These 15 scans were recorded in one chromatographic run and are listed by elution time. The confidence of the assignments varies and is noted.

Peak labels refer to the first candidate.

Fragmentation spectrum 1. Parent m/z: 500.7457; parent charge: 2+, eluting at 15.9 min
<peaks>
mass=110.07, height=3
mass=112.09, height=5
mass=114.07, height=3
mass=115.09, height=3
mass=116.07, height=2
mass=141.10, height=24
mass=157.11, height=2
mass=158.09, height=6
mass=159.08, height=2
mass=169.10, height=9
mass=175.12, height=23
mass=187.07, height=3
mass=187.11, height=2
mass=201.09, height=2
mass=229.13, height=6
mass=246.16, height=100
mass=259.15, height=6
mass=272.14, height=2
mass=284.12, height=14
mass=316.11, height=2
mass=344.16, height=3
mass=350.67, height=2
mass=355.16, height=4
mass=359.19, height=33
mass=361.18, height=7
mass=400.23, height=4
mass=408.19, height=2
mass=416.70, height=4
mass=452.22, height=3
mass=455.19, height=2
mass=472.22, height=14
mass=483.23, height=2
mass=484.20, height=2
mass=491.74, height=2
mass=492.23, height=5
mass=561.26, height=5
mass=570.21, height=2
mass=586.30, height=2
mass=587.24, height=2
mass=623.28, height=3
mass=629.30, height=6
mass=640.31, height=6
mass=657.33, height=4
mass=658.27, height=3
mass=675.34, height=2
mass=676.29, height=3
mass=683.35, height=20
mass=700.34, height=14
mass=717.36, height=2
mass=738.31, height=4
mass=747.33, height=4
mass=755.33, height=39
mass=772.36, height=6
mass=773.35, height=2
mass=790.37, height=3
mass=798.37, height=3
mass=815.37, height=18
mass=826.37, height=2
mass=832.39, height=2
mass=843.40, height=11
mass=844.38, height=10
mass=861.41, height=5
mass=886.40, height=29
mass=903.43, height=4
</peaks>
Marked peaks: 246.16 y2, 755.33 b7, 359.19 y6++, 886.40 y8-NH3, 141.10 a2, 175.12 y1, 815.37 y7-NH3, 700.34 y6-NH3, 284.12 b3, 472.22 DAER internal, 169.10 b2, 361.18 y3, 229.13 y2-NH3, 158.09 y1-NH3, 629.30 y5-NH3, 259.15 y4++, 640.31 b6, 112.09 imm(R-NH3), 492.23 parent-NH3++, 738.31 b7-NH3, 355.16 b4, 416.70 y7++, 903.43 y8, 798.37 a8, 452.22 y8++, 344.16 y3-NH3, 187.07 AD internal, 623.28 b6-NH3, 484.20 b5, 272.14 RD internal, 159.08 AD-CO internal, 832.39 y7, 826.37 b8, 491.74 parent-H2O++, 408.19 y7-NH3++, 717.36 y6, 201.09 AE internal, 157.11 y1-H2O, 316.11 DAE internal, 350.67 y6-NH3++
Best match: PADAERDAR (secure, 99%)

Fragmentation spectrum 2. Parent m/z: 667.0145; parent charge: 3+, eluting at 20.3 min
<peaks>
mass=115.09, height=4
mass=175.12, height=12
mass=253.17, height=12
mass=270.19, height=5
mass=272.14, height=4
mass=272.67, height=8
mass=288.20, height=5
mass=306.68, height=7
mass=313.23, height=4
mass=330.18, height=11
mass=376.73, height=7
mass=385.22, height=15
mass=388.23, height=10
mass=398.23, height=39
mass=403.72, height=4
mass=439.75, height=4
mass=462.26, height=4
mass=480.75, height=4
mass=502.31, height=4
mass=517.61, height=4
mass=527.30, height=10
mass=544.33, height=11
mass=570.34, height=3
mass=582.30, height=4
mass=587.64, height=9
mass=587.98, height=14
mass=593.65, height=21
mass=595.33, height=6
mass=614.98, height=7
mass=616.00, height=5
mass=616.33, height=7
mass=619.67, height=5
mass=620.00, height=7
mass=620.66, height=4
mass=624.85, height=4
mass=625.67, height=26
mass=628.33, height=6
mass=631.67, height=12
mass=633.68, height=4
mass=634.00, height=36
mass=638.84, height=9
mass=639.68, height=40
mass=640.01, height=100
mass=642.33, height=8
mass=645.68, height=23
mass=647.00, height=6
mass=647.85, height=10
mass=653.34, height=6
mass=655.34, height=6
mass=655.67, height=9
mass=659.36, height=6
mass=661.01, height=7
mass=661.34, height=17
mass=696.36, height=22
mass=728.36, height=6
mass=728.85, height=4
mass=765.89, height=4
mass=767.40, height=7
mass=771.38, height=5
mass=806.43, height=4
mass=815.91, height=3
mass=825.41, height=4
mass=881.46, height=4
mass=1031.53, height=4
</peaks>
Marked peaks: 645.68 parent-CH4SO+++, 661.34 parent-NH3+++, 385.22 b3, 253.17 b2-NH3, 175.12 y1, 544.33 y4, 330.18 y5++, 388.23 y3, 527.30 y4-NH3, 272.67 y4++, 642.33 y5-NH3, 306.68 b5++, 661.01 parent-H2O+++, 659.36 y5, 595.33 b5-NH3, 728.36 b13++, 270.19 b2, 771.38 y6-NH3, 272.14 y2-NH3, 403.72 b7-NH3++, 806.43 b7-NH3
Best match: LRDARPNM[+15.9949]AAVEN[+0.9840]RVNR (favoured, 70%); or other (outside chance, 30%)

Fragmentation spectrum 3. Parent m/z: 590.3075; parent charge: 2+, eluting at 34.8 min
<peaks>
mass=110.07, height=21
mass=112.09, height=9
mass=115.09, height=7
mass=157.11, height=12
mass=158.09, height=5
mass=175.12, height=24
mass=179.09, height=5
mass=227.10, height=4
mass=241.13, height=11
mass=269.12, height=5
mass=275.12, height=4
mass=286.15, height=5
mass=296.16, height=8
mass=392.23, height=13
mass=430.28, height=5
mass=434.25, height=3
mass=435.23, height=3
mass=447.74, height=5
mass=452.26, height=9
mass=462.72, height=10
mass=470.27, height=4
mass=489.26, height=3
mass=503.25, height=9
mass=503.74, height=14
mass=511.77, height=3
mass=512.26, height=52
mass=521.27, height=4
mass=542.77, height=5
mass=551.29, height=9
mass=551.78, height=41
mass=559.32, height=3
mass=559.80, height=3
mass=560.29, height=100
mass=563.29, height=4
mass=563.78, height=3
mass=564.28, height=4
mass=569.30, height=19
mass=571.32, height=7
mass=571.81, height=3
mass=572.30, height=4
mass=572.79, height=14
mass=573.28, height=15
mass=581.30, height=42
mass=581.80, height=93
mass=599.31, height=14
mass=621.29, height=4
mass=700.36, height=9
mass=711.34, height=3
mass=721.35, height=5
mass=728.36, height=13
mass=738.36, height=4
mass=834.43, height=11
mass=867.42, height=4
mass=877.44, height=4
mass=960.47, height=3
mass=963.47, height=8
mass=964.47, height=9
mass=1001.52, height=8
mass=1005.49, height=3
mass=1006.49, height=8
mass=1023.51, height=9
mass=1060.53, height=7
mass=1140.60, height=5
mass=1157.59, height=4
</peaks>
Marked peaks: 581.80 parent-NH3++, 512.26 y9++, 581.30 y5, 175.12 y1, 599.31 b5, 503.74 y9-NH3++, 157.11 y1-H2O, 503.25 b9++, 112.09 imm(R-NH3), 452.26 b4-H2O, 1023.51 y9, 1006.49 y9-NH3, 571.32 a5, 158.09 y1-NH3, 447.74 y8++, 269.12 b2-NH3, 286.15 b2, 430.28 y4, 564.28 y5-NH3, 470.27 b4, 563.29 y5-H2O, 877.44 y8-NH3, 1005.49 b9
Best match: RELAEEVGVR plus a sodium ion in place of a proton (+21.982 Da), site not determined (probable, 90%)

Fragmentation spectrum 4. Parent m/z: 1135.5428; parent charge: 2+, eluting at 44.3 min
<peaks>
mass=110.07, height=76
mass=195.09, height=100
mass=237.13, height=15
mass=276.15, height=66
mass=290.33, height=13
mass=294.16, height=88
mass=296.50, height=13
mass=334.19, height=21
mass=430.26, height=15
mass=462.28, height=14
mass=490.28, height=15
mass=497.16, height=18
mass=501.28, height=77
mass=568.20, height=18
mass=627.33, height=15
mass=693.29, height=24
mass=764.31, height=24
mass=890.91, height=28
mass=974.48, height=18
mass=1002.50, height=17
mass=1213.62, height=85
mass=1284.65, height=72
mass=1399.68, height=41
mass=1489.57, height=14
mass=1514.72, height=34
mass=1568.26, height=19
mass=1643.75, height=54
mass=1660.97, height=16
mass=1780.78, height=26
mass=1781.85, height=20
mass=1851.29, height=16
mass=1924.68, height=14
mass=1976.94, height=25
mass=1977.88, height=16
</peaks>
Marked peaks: 195.09 b2, 294.16 b3, 1213.62 y13, 501.28 y5, 110.07 imm(H), 1284.65 y14, 276.15 b3-H2O, 1643.75 y17, 1399.68 y15, 1514.72 y16, 890.91 y18++, 1976.94 y20, 693.29 PVHEDD internal, 334.19 PVH internal, 497.16 HEDD internal, 974.48 y10, 490.28 b5, 627.33 b6, 237.13 VH internal, 462.28 a5
Best match: HGVPVHEDDAPAASLSADRPASA (probable, 90%)

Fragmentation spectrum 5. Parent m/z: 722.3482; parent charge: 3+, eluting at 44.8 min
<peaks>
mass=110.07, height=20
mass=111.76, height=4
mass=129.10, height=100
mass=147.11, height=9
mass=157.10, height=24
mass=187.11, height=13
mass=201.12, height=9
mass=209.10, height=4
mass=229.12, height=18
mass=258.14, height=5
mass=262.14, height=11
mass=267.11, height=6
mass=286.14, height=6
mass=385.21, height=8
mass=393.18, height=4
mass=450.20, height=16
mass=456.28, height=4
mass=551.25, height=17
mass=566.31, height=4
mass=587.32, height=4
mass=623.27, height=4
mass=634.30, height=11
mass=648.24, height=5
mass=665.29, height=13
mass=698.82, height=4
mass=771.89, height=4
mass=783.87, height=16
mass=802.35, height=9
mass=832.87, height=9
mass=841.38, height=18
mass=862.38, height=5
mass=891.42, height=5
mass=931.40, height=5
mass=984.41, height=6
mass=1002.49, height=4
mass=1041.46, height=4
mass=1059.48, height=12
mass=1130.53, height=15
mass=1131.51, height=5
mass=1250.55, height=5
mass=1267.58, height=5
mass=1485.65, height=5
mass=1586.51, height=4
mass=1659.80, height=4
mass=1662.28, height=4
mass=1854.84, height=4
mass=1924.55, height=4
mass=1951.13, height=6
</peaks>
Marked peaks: 129.10 a2, 157.10 b2, 110.07 imm(H), 841.38 y15++, 229.12 LD internal, 551.25 y5, 783.87 y14++, 450.20 y4, 1130.53 y10, 665.29 y6, 1059.48 y9, 634.30 y11++, 262.14 y2, 147.11 y1, 832.87 y15-NH3++, 802.35 y7, 201.12 LD-CO internal, 385.21 b4, 286.14 N[+0.9840]GI internal, 267.11 EH internal, 931.40 y8, 1267.58 y11, 258.14 KE internal, 1250.55 y11-NH3, 698.82 y12++, 209.10 HA internal, 1041.46 y9-H2O, 393.18 y3
Best match: GVLDVN[+0.9840]GIEHAKEHNTGMDK (probable, 90%)

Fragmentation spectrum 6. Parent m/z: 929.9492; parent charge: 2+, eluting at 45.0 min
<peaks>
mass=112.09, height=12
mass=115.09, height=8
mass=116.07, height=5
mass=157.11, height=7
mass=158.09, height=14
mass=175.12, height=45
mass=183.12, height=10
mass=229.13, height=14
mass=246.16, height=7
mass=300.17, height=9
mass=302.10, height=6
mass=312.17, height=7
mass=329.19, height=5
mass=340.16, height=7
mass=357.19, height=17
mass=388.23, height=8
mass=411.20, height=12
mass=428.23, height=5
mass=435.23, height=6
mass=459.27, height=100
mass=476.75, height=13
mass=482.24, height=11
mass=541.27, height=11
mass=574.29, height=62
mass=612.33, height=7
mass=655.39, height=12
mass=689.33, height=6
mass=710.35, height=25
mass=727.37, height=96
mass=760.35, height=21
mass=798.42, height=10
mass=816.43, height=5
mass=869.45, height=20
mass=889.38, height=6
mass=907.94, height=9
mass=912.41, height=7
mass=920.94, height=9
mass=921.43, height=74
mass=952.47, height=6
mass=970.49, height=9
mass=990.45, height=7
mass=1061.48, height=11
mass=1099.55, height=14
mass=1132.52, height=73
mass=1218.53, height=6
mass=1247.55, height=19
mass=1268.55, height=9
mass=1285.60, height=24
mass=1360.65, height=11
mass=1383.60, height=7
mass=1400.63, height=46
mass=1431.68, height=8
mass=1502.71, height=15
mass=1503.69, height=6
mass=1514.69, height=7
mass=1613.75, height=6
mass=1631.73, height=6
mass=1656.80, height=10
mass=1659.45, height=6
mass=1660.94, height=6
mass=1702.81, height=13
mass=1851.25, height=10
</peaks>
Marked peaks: 459.27 y5, 727.37 b7, 921.43 parent-NH3++, 1132.52 y12, 574.29 y6, 1400.63 b14, 175.12 y1, 710.35 b7-NH3, 1285.60 b13, 760.35 y8, 869.45 b9, 1247.55 y13, 357.19 b3, 1502.71 y16, 229.13 y2-NH3, 1099.55 b11, 158.09 y1-NH3, 476.75 b10-H2O++, 1702.81 y18, 112.09 imm(R-NH3), 411.20 b4-NH3, 1061.48 y11, 482.24 b5-NH3, 1360.65 y14, 541.27 b11-H2O++, 798.42 b8, 970.49 b10, 1268.55 b13-NH3, 920.94 parent-H2O++, 300.17 y3-NH3, 1431.68 y15, 388.23 y4, 1383.60 b14-NH3, 990.45 y10, 612.33 b6, 340.16 b3-NH3, 157.11 y1-H2O, 246.16 y2, 435.23 b9++, 689.33 y7, 1613.75 b17, 952.47 b10-H2O, 1631.73 y17, 302.10 ADD internal, 428.23 b4, 329.19 a3
Best match: RAEAAIDAATEADDAAAAR (favoured, 75%); or other (outside chance, 25%)

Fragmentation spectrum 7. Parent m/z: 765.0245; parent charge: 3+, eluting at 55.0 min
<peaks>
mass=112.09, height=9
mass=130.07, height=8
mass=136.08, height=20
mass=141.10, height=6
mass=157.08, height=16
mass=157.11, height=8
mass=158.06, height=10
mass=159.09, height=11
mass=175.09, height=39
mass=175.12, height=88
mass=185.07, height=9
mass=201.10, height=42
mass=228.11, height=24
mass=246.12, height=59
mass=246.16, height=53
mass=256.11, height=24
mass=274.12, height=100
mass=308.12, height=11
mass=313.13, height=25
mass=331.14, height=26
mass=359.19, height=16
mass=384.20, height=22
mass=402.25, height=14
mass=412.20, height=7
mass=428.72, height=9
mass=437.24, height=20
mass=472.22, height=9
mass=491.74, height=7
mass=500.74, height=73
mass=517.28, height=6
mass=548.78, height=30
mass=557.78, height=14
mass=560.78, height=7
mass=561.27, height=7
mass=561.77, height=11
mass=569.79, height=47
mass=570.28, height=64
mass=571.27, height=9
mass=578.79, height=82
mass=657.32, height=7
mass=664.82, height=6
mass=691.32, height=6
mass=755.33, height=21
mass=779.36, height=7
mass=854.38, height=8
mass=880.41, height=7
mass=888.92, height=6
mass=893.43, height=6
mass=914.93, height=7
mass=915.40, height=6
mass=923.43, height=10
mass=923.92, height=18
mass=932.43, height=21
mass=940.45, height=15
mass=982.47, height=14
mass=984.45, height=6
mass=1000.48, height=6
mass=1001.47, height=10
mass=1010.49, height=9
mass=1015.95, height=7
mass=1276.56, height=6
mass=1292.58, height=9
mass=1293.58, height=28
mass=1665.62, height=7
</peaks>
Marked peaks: 274.12 b2, 175.12 y1, 578.79 y10++, 570.28 y10-NH3++, 246.12 a2, 569.79 y10-H2O++, 175.09 a1, 331.14 b3, 313.13 b3-H2O, 256.11 b2-H2O, 932.43 y17++, 437.24 y7++, 136.08 imm(Y), 923.92 y17-NH3++, 308.12 SGY internal, 159.09 imm(W), 923.43 y17-H2O++, 1001.47 y19-H2O++, 112.09 imm(R-NH3), 1010.49 y19++, 428.72 y7-NH3++, 472.22 DAER internal, 157.11 y1-H2O, 880.41 y16-NH3++, 412.20 b4-H2O, 888.92 y16++, 664.82 y12++, 517.28 y4
Best match: W[+15.9949]AGVSGYVEGDPADAERDARR (favoured, 75%); or other (outside chance, 25%)

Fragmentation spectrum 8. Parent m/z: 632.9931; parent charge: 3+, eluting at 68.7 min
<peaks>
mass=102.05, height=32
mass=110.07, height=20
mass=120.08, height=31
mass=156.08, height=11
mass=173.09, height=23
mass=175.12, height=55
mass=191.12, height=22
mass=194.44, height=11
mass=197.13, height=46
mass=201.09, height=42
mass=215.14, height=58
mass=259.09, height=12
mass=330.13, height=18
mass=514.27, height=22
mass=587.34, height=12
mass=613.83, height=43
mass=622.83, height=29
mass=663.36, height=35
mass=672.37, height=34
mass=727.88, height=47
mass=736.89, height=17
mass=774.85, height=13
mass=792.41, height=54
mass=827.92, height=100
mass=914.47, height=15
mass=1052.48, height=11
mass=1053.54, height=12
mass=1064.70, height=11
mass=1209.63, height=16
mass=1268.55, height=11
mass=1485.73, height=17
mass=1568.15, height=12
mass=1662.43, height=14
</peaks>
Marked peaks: none
Best match: unidentified

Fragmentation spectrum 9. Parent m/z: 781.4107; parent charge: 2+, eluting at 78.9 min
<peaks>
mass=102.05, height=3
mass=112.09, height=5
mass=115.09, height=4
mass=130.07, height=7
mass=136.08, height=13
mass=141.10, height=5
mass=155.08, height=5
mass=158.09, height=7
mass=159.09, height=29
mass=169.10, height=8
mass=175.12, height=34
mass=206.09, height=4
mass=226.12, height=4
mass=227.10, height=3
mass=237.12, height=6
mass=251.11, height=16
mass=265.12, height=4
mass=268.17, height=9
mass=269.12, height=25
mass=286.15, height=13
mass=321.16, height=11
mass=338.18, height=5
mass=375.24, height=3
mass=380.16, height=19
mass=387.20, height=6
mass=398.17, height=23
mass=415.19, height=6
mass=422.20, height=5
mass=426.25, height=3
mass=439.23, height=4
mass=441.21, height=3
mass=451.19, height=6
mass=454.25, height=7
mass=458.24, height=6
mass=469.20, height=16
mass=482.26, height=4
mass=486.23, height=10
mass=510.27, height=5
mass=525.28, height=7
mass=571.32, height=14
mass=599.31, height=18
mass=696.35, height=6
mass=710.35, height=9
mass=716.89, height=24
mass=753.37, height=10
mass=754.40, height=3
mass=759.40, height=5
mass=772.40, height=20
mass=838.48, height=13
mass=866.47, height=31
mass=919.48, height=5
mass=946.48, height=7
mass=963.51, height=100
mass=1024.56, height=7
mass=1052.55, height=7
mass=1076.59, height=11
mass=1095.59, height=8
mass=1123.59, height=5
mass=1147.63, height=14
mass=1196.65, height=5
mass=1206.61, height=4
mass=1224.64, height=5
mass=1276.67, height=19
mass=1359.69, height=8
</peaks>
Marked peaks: none
Best match: unknown

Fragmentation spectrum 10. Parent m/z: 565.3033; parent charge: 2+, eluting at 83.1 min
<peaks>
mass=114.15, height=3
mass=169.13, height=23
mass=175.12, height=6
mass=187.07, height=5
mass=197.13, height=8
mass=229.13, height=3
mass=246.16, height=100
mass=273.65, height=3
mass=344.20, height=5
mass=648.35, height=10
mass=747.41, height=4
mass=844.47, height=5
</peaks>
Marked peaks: 246.16 y2, 175.12 y1, 187.07 b2, 229.13 y2-NH3
Best match: ADADVWLIAR (favoured, 65%); or other (outside chance, 35%)

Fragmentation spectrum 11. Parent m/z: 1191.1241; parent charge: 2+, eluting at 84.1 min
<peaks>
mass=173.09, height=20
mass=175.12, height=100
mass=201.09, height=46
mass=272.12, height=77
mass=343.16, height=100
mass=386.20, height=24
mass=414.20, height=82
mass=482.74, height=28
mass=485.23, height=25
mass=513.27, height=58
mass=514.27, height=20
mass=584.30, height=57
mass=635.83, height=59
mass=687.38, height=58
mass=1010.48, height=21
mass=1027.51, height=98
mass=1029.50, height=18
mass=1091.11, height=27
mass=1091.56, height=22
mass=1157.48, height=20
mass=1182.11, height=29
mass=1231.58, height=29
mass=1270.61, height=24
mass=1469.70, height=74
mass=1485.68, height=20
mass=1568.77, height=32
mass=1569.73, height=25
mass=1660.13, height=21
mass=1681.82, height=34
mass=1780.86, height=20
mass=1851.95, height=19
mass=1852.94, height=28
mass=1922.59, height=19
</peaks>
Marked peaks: 175.12 y1, 343.16 b4, 1027.51 y11, 414.20 b5, 272.12 b3, 1469.70 y15-NH3, 635.83 y13++, 513.27 b6, 687.38 y7, 584.30 b7, 201.09 b2, 1568.77 y16-NH3, 1852.94 y19-NH3 M+1, 173.09 a2, 1851.95 y19-NH3
Best match: AEAAAVAVLVSESRPGGEGVGVAER (probable, 90%)

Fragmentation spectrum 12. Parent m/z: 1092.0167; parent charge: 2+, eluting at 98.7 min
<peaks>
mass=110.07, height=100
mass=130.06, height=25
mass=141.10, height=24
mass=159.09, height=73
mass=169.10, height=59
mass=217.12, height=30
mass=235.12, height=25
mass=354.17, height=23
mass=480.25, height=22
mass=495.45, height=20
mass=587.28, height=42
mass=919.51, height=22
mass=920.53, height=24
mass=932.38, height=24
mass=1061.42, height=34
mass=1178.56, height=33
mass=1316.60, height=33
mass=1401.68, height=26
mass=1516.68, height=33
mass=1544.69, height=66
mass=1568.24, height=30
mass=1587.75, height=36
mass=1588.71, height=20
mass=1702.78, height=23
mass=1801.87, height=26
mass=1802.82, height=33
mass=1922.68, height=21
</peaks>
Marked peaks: 110.07 imm(H), 159.09 imm(W), 1544.69 b14, 587.28 b5, 1061.42 b9, 1316.60 b12, 217.12 y2, 235.12 HP internal, 932.38 b8, 354.17 y3
Best match: SRDIDTDEELAAVEWVHPT (probable, 90%)

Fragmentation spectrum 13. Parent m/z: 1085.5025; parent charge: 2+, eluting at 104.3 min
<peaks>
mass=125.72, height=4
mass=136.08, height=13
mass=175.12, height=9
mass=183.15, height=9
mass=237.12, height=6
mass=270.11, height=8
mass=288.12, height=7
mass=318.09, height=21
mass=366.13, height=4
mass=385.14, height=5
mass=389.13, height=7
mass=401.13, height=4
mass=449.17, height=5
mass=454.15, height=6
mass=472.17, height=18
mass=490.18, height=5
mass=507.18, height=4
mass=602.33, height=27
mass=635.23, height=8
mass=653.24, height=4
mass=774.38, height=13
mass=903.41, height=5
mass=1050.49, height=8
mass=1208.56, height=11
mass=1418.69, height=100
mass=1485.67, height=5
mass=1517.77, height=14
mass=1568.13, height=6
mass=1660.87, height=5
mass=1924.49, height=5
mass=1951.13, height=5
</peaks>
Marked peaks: 1418.69 y13, 602.33 y5, 318.09 b3, 472.17 b5-H2O, 1517.77 y14, 774.38 y7, 136.08 imm(Y), 1208.56 y11, 175.12 y1, 635.23 b6-H2O, 1050.49 y9, 389.13 b4, 490.18 b5, 449.17 FEGD internal, 653.24 b6
Best match: SDDATYVPISAFEGDNIAER (secure, 99%)

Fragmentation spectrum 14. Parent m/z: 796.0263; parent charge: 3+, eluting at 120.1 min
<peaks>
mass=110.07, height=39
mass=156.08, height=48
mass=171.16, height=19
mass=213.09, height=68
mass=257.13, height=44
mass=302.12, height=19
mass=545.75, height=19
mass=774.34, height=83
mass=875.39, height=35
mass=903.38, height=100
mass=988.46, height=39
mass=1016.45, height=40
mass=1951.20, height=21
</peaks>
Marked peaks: 903.38 b7, 774.34 b6, 213.09 PD internal, 156.08 y1, 257.13 y2, 110.07 imm(H), 875.39 a7
Best match: ERPEFDELPDEGAVDWMITH (probable, 90%)

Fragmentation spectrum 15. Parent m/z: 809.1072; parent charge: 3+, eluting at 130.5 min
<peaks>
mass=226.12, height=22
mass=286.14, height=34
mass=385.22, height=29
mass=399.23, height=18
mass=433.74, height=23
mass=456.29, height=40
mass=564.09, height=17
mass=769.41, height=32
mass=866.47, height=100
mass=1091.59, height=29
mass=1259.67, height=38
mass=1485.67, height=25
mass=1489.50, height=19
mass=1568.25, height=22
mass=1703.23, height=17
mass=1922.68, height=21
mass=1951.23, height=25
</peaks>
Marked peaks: 866.47 y8, 456.29 y4, 1259.67 y12, 286.14 b3, 769.41 y7, 385.22 y7++, 1091.59 y10, 433.74 y8++, 226.12 PQ internal, 399.23 b4
Best match: GDILLEALNNLPAPQPPTDAPLR (probable, 90%)

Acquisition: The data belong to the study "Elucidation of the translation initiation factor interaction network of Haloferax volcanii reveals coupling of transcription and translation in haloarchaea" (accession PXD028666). The origin of the sample is Haloferax volcanii. Protease used: trypsin. The fragmentation method was HCD, and the measurements were made on LTQ Orbitrap Velos.